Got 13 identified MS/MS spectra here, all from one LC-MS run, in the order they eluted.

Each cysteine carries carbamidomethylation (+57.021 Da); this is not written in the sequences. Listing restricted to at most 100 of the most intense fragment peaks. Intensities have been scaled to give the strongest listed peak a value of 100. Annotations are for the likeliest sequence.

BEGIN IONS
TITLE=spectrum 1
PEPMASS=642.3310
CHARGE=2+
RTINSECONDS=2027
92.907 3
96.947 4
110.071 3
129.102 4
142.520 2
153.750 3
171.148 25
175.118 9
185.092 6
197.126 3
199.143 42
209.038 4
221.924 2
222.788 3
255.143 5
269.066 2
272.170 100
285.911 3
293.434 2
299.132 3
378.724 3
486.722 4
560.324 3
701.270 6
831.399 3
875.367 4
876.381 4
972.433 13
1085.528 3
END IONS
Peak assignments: 175.118 y1 +R, 272.170 y2 +P, 972.433 y9, 486.722 y9++, 199.143 b2 +VV, 255.143 y2-NH3, 171.148 a2, 185.092 int PS, 299.132 int PSN
First choice: VVIPSNASEDPR [very likely, 90%]
Modifications: none; Calculated mass: 1282.6517 Da; Backbone bonds with an ion: 4 of 11; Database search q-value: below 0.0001; Observed mass: 1282.647 Da; Residues whose order the peaks leave open: P4-D10

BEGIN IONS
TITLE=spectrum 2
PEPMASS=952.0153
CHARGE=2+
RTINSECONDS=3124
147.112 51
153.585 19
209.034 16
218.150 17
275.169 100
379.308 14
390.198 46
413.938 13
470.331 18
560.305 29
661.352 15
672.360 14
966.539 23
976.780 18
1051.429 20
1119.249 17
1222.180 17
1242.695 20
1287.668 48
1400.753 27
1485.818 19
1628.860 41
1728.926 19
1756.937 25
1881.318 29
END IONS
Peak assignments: 147.112 y1 +K, 218.150 y2 +A, 275.169 y3 +G, 390.198 y4 +D, 560.305 y6 +GI, 661.352 y7 +T, 966.539 b10, 1242.695 b12 +YL, 672.360 b13++ +T, 1400.753 b14 +G, 1628.860 b16 +ID, 1756.937 b18 +GA, 1728.926 a18
First choice: STAPTGRPVVYLTGIDGAK [very likely, 90%]
Modifications: none; Calculated mass: 1902.0211 Da; Backbone bonds with an ion: 8 of 18; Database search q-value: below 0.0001; Observed mass: 1902.016 Da; Residues whose order the peaks leave open: S1-V10, Y11-L12

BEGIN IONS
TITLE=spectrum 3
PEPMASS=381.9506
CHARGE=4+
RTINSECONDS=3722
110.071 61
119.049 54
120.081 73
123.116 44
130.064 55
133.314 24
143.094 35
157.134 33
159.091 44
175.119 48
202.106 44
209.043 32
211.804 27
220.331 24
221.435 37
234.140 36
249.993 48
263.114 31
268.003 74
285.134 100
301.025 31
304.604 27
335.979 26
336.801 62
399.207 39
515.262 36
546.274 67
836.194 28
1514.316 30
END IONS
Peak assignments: 175.119 y1 +R, 399.207 y3 +HS, 546.274 y4 +F, 285.134 b2 +FH, 110.071 imm. H, 120.081 imm. F, 159.091 imm. W
First choice: FHPLIANWFHSR [very likely, 90%]
Modifications: none; Calculated mass: 1523.7786 Da; Backbone bonds with an ion: 4 of 11; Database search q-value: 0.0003; Observed mass: 1523.773 Da; Residues whose order the peaks leave open: F1-H2, P3-W8, H10-S11

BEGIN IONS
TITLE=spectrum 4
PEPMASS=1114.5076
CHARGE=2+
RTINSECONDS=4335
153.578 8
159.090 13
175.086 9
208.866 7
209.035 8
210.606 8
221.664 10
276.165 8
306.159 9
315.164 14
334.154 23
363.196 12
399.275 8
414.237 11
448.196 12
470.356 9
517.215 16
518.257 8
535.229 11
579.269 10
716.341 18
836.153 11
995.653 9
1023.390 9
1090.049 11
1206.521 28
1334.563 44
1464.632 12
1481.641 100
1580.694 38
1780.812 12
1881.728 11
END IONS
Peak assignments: 276.165 y2 +TR, 363.196 y3 +S, 579.269 y5 +SE, 716.341 y6 +H, 1206.521 y11, 1334.563 y13 +GA, 1481.641 y14 +F, 1580.694 y15 +V, 1780.812 y17 +SL, 334.154 b2 +FW, 448.196 b3 +N, 535.229 b4 +S, 1464.632 y14-NH3, 517.215 b4-H2O, 306.159 a2, 315.164 int NSL, 159.090 imm. W
First choice: FWNSLVFGASSNAMHSESTR [near certain, 99%]
Modifications: none; Calculated mass: 2227.0117 Da; Backbone bonds with an ion: 11 of 19; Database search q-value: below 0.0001; Observed mass: 2227.001 Da; Residues whose order the peaks leave open: F1-W2, G8-A9, S10-M14, S16-E17, T19-R20

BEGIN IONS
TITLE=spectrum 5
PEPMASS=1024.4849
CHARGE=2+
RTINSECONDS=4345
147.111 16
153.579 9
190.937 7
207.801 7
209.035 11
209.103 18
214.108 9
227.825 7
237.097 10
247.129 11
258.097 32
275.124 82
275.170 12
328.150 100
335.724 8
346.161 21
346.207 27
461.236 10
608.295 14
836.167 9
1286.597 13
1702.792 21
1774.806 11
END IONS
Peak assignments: 147.111 y1 +K, 275.170 y3 +GA, 346.207 y4 +A, 461.236 y5 +D, 608.295 y6 +F, 1286.597 y12, 275.124 b2 +HH, 346.161 b3 +A, 1702.792 b15, 328.150 b3-H2O, 247.129 a2, 209.103 int HA
First choice: HHAPYGVFEGMTIFDAGAK [very likely, 90%]
Modifications: none; Calculated mass: 2046.9622 Da; Backbone bonds with an ion: 8 of 18; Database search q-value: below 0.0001; Observed mass: 2046.955 Da; Residues whose order the peaks leave open: P4-V7, F8-I13, G17-A18

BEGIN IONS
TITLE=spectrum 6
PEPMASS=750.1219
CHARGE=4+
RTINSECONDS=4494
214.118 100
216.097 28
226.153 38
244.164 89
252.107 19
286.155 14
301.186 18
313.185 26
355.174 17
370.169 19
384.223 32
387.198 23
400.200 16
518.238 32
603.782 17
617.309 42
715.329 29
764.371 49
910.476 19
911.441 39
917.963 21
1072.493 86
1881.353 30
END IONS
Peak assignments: 387.198 y3 +PDR, 518.238 y4 +M, 617.309 y5 +V, 764.371 y6 +F, 911.441 y7 +F, 1072.493 y17++, 715.329 y17+++, 384.223 b4, 370.169 y3-NH3, 214.118 int VN, 226.153 int KP, 286.155 int VW, 313.185 int VVN, 400.200 int NVW
First choice: AVVNVWGKPPYHHSEFTHFFVMPDR [very likely, 90%]
Modifications: none; Calculated mass: 2996.4544 Da; Backbone bonds with an ion: 7 of 24; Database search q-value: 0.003; Observed mass: 2996.458 Da; Residues whose order the peaks leave open: A1-N4, V5-K8, P9-H18, P23-R25

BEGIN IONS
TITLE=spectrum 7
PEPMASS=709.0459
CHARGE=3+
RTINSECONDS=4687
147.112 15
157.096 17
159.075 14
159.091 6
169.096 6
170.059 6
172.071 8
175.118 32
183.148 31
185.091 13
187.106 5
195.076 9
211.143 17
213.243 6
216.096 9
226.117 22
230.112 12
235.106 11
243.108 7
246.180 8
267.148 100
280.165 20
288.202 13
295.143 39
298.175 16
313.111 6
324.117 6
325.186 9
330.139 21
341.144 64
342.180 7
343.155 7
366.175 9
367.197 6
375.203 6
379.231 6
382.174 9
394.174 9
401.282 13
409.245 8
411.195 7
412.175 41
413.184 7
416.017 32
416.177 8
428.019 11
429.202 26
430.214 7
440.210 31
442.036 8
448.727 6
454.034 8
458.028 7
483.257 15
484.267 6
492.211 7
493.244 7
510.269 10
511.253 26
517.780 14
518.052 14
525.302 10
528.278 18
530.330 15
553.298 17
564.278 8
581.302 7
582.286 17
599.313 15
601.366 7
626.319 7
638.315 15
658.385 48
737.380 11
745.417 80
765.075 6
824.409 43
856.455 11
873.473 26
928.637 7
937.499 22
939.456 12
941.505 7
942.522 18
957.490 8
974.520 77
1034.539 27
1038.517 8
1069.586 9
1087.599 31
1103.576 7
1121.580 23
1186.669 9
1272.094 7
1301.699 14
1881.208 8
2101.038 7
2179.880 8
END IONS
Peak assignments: 175.118 y1 +R, 288.202 y2 +L, 401.282 y3 +I, 530.330 y4 +E, 601.366 y5 +A, 658.385 y6 +G, 745.417 y7 +S, 873.473 y8 +Q, 974.520 y9 +T, 1087.599 y10 +I, 1186.669 y11 +V, 1301.699 y12 +D, 159.075 b2 +SA, 216.096 b3 +G, 330.139 b4 +N, 429.202 b5 +V, 528.278 b6 +V, 599.313 b7 +A, 939.456 b10 +PQD, 1038.517 b11 +V, 856.455 y8-NH3, 957.490 y9-NH3, 1069.586 y10-H2O, 313.111 b4-NH3, 411.195 b5-H2O, 412.175 b5-NH3, 510.269 b6-H2O, 511.253 b6-NH3, 581.302 b7-H2O, 582.286 b7-NH3, 243.108 int AGN, 341.144 int PQD, 440.210 int PQDV, 553.298 int PQDVI
First choice: SAGNVVAPQDVITQSGAEILR [near certain, 99%]
Modifications: none; Calculated mass: 2124.1175 Da; Backbone bonds with an ion: 18 of 20; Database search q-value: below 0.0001; Observed mass: 2124.116 Da; Residues whose order the peaks leave open: S1-A2, P8-Q9

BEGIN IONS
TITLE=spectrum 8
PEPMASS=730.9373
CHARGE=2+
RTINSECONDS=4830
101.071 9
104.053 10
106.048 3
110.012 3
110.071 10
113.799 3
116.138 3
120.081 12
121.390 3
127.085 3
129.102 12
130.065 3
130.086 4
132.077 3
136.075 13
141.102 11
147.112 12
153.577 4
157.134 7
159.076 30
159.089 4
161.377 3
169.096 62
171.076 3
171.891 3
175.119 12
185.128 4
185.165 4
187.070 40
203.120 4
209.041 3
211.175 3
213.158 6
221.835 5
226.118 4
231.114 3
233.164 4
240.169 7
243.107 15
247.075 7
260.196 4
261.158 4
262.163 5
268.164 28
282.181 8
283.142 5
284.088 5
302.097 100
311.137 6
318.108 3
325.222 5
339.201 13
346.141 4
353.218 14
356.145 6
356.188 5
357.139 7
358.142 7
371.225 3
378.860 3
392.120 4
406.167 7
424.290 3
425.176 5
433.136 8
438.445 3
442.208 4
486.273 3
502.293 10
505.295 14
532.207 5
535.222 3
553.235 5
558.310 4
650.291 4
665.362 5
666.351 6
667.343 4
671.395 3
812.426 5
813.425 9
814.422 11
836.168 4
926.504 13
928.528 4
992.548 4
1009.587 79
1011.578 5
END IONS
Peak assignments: 175.119 y1 +R, 558.310 y4 +HFV, 671.395 y5 +L, 1009.587 y9, 505.295 y9++, 185.128 b2 +AL, 282.181 b3 +P, 353.218 b4 +A, 992.548 y9-NH3, 157.134 a2, 325.222 a4, 226.118 int PGA, 268.164 int PAV, 339.201 int PGAL, 110.071 imm. H, 120.081 imm. F
First choice: ALPAVPGALLHFVR [near certain, 99%]
Modifications: none; Calculated mass: 1459.8664 Da; Backbone bonds with an ion: 7 of 13; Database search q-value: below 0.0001; Observed mass: 1459.860 Da; Residues whose order the peaks leave open: A1-L2, P6-L9, H11-V13

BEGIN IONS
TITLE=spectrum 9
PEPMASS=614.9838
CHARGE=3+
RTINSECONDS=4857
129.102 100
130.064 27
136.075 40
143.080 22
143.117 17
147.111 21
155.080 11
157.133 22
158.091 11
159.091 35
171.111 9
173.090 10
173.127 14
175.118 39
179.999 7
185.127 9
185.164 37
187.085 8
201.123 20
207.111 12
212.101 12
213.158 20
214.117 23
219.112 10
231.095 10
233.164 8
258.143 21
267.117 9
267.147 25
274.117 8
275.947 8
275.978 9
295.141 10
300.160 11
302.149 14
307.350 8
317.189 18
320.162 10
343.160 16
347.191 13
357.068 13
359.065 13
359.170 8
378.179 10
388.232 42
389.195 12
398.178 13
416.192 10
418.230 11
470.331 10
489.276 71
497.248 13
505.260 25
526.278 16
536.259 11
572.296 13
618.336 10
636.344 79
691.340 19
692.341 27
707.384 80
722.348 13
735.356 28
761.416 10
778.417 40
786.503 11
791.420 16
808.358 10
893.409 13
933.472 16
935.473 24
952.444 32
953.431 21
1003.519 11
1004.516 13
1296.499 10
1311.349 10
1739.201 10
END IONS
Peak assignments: 175.118 y1 +R, 317.189 y3 +AA, 388.232 y4 +A, 489.276 y5 +T, 636.344 y6 +F, 707.384 y7 +A, 778.417 y8 +A, 536.259 b4, 722.348 b6 +SV, 952.444 b8 +TE, 158.091 y1-NH3, 618.336 y6-H2O, 1003.519 y10-NH3, 389.195 b3-H2O, 214.117 int AAA, 302.149 int AFT-H2O, 320.162 int AFT, 1004.516 y10-NH3 13C
First choice: FKMESVTELAAFTAAAR [near certain, 99%]
Modifications: none; Calculated mass: 1841.9346 Da; Backbone bonds with an ion: 10 of 16; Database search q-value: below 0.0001; Observed mass: 1841.930 Da; Residues whose order the peaks leave open: F1-E4, S5-V6, T7-E8
Another precursor seems to contribute: VLKPGGWVAAAVWSAAEK (3+), giving 147.111 y1, 213.158 b2, 347.191 y3, 418.230 y4, 505.260 y5, 691.340 y6

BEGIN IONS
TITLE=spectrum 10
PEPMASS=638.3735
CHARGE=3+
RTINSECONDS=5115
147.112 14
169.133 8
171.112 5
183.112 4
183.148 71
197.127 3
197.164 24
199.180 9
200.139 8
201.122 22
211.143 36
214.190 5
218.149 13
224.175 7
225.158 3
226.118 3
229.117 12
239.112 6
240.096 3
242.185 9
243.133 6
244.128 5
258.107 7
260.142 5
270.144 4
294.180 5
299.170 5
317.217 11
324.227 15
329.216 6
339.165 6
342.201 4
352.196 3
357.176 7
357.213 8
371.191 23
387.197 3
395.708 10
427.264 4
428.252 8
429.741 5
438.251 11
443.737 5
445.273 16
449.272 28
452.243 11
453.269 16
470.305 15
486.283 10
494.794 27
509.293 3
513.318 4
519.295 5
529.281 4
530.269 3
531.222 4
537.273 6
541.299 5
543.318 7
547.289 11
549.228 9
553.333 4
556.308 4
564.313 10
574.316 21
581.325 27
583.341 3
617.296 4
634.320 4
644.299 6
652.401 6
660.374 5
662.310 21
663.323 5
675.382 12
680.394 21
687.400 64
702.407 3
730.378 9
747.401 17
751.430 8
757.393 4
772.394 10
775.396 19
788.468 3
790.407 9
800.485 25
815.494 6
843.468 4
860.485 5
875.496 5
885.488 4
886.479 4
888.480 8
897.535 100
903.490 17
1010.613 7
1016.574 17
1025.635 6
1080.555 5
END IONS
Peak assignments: 147.112 y1 +K, 218.149 y2 +A, 317.217 y3 +V, 445.273 y4 +Q, 574.316 y5 +E, 687.400 y6 +L, 800.485 y7 +I, 897.535 y8 +P, 449.272 y8++, 1010.613 y9 +L, 242.185 b2 +KI, 329.216 b3 +S, 547.289 b5 +SM, 675.382 b6 +K, 790.407 b7 +D, 395.708 b7++, 903.490 b8 +L, 1016.574 b9 +L, 200.139 y2-H2O, 201.122 y2-NH3, 427.264 y4-H2O, 428.252 y4-NH3, 556.308 y5-H2O, 224.175 b2-H2O, 225.158 b2-NH3, 529.281 b5-H2O, 772.394 b7-H2O, 387.197 b7-NH3++, 885.488 b8-H2O, 443.737 b8-NH3++, 875.496 b16-NH3++, 214.190 a2, 519.295 a5, 171.112 int VA, 183.148 int LP-CO, 211.143 int LP, 229.117 int DL, 240.096 int EQ-H2O, 243.133 int LE, 244.128 int KD, 258.107 int EQ, 260.142 int MK, 299.170 int QVA, 324.227 int LLP, 339.165 int EQV-H2O, 342.201 int DLL, 357.176 int EQV, 357.213 int KDL, 371.191 int LEQ, 453.269 int PILE, 581.325 int PILEQ, 680.394 int PILEQV
First choice: KISSMKDLLPILEQVAK [near certain, 99%]
Modifications: none; Calculated mass: 1912.1067 Da; Backbone bonds with an ion: 14 of 16; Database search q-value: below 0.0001; Observed mass: 1912.099 Da; Residues whose order the peaks leave open: K1-I2, S4-M5

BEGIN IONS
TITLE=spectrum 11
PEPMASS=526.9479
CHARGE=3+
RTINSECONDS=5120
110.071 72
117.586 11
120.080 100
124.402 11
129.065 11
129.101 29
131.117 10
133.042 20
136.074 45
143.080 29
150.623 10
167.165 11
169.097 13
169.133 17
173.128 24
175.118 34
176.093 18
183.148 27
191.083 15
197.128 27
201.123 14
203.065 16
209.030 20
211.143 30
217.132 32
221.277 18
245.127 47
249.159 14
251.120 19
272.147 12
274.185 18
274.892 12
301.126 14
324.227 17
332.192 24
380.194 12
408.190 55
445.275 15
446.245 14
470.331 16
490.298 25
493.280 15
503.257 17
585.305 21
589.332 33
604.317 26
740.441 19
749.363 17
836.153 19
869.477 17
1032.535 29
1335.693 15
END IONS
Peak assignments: 332.192 y4, 445.275 y5 +L, 589.332 y7 +GS, 749.363 y8 +C, 197.128 b2 +PV, 604.317 b5 +PFY, 129.101 y1-H2O, 169.133 a2, 408.190 int PFY, 120.080 imm. F, 133.042 imm. C(cam), 136.074 imm. Y
First choice: PVPFYILCGSLGAGK [very likely, 90%]
Modifications: only the fixed ones; Calculated mass: 1577.8276 Da; Backbone bonds with an ion: 6 of 14; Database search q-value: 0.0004; Observed mass: 1577.822 Da; Residues whose order the peaks leave open: P1-V2, P3-Y5, G9-S10, G12-K15

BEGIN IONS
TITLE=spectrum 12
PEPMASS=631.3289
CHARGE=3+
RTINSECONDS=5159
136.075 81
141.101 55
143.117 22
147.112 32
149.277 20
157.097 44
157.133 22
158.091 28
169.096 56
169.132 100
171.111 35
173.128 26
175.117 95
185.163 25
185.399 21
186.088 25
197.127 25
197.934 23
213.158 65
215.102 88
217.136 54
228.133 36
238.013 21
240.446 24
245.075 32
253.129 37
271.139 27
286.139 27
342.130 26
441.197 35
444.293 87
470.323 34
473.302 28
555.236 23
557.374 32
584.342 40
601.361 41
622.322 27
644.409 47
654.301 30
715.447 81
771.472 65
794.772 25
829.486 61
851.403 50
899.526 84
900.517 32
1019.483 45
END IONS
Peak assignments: 175.117 y1 +R, 444.293 y4 +GIV, 557.374 y5 +I, 644.409 y6 +S, 715.447 y7 +A, 829.486 y8 +N, 215.102 b2 +VD, 286.139 b3 +A, 158.091 y1-NH3, 136.075 imm. Y
First choice: VDAYGTVDELNASIGIVR [very likely, 90%]
Modifications: none; Calculated mass: 1890.9687 Da; Backbone bonds with an ion: 8 of 17; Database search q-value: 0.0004; Observed mass: 1890.965 Da; Residues whose order the peaks leave open: V1-D2, Y4-L10, G15-V17

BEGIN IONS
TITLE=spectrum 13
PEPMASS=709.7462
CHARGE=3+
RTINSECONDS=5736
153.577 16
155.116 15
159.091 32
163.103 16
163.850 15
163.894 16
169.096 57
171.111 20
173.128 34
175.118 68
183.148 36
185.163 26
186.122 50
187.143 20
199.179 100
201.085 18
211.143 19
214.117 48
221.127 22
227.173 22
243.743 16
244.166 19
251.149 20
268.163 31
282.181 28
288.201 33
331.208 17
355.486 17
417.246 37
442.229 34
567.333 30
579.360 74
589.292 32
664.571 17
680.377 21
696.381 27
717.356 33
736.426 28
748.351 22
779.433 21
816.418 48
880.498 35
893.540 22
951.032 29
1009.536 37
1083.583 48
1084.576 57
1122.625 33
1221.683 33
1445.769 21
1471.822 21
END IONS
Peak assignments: 175.118 y1 +R, 331.208 y3 +GV, 567.333 y5 +VH, 696.381 y6 +E, 880.498 y8 +AI, 1009.536 y9 +E, 1122.625 y10 +L, 1221.683 y11 +V, 1471.822 y13 +HL, 736.426 y13++, 951.032 y18++, 227.173 b2 +LL, 199.179 a2
First choice: LLGTTGIHLVLEAIEVHGVR [near certain, 99%]
Modifications: none; Calculated mass: 2126.2212 Da; Backbone bonds with an ion: 10 of 19; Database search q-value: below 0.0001; Observed mass: 2126.217 Da; Residues whose order the peaks leave open: G3-I7, H8-L9, A13-I14, V16-H17, G18-V19

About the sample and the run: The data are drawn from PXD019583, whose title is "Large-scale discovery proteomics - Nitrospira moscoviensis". Material from Nitrospira moscoviensis was analysed. Soluble proteins: bead/sonication lysis, TCA precipitation, urea, DTT/IAM, trypsin, high pH RP fractionation (8 fractions). Membranes: French press, ultracentrifugation, DDM solubilisation, LysC/trypsin/chymotrypsin digests, Oasis HLB. Nano-LC DDA on Q Exactive Plus, duplicate injections. The sample: run type: fraction series; strain: M-1; genome: NZ_CP011801.1; material: cells; medium: NOB mineral salts medium with nitrite; setting: membrane bioreactor, steady state; extract: soluble protein fraction, high pH reversed-phase fractionated; fraction: high pH fraction 8. The digest was prepared with trypsin.